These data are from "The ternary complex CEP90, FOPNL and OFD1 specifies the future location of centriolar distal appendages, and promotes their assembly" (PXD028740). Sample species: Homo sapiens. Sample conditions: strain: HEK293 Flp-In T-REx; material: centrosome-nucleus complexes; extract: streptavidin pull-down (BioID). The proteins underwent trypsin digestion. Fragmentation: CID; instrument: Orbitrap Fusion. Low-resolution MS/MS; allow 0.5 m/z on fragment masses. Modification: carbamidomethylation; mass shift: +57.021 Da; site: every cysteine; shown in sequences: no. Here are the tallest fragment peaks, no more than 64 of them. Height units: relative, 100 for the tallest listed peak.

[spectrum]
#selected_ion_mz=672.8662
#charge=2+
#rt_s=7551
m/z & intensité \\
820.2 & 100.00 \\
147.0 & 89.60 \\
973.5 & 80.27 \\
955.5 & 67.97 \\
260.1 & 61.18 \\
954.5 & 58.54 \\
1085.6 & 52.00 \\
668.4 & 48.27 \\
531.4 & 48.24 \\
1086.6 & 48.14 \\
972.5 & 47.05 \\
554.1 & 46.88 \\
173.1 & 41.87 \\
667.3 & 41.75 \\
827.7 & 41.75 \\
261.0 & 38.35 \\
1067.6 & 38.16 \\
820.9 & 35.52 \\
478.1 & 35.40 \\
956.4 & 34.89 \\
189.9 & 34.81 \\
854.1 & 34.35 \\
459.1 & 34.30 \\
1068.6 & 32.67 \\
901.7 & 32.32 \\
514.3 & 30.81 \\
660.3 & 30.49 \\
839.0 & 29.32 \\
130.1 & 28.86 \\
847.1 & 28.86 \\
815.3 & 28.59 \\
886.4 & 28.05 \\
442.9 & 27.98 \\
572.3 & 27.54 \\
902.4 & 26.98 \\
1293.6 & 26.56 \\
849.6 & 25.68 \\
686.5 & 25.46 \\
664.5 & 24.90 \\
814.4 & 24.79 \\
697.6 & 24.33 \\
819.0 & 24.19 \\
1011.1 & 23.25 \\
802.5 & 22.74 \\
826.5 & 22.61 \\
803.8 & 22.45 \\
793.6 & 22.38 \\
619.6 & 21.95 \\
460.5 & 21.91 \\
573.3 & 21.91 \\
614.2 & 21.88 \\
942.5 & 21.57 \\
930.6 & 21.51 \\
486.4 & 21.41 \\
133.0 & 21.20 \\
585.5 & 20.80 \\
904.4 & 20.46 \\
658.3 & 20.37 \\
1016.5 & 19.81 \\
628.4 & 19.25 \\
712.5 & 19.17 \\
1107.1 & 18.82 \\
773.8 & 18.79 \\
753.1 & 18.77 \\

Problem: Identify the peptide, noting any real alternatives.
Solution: TVEELLETGLIQ
Match confidence: 99%

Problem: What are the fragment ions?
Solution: 147.0 (y1) | 260.1 (y2) | 531.4 (y5) | 660.3 (y6) | 886.4 (y8) | 459.1 (b4) | 572.3 (b5) | 814.4 (b7) | 972.5 (b9) | 1085.6 (b10) | 130.1 (y1-NH3) | 514.3 (y5-NH3) | 954.5 (b9-H2O) | 173.1 (a2)

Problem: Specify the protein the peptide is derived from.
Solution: Kinectin (KTN1, Q86UP2), residues 746 to 757.